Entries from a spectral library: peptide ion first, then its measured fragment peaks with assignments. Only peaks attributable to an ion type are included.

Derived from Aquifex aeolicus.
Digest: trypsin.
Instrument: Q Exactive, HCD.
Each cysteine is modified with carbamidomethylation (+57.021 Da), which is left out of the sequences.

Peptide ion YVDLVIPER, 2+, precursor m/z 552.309
175.119 [0.12] <y1>
199.108 [0.02] <internal-PE-CO>
201.123 [0.07] <internal-DL-CO>
215.102 [0.02] <internal-VD>
227.102 [0.02] <internal-PE>
229.118 [0.06] <internal-DL>
235.144 [0.81] <a2>
263.139 [0.19] <b2>
328.187 [0.08] <internal-VDL>
378.165 [0.27] <b3>
384.188 [0.10] <y3-NH3>
401.214 [0.22] <y3>
463.254 [0.04] <a4>
491.250 [0.05] <b4>
514.298 [0.32] <y4>
613.366 [0.38] <y5>
726.451 [0.24] <y6>
841.476 [1.00] <y7>
Confidence: 99%